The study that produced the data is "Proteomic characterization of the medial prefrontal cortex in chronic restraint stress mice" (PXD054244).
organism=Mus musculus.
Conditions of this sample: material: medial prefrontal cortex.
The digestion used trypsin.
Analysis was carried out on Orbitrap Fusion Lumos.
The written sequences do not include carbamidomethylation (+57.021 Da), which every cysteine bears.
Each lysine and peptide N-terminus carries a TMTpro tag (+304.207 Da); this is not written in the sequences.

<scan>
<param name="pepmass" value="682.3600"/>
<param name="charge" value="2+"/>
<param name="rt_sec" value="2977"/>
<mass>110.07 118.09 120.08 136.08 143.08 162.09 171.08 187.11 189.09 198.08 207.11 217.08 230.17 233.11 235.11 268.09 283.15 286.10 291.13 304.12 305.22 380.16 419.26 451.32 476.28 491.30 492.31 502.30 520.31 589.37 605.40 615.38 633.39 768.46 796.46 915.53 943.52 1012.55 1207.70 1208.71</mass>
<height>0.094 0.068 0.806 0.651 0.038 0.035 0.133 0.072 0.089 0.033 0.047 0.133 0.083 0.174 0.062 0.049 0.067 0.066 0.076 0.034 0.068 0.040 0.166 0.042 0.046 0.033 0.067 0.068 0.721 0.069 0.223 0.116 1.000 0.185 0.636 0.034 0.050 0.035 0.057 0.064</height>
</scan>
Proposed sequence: NTLYFSTDV (0.99)
Mods: only the fixed ones | Chemical formula: C56[13C]7H95N11[15N]2O20 | Precursor mass error: +4.6 ppm | Matched intensity: 84% | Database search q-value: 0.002 | From protein: Active breakpoint cluster region-related protein (Abr, Q5SSL4) | Residues: 851-859 | Measured neutral mass: 1362.705 Da | Order taken from the database: S6-T7
Interpreted peaks: [(118.09, "y1"), (120.08, "imm F"), (136.08, "imm Y"), (171.08, "int. ST-H2O"), (189.09, "int. ST"), (207.11, "int. FS-CO"), (233.11, "y2"), (235.11, "int. FS"), (286.10, "int. STD-H2O"), (304.12, "int. STD"), (305.22, "cleaved tag"), (419.26, "b1"), (492.31, "a2"), (502.30, "b2-H2O"), (520.31, "b2"), (605.40, "a3"), (615.38, "b3-H2O"), (633.39, "b3"), (768.46, "a4"), (796.46, "b4"), (915.53, "a5"), (943.52, "b5"), (1012.55, "b6-H2O")]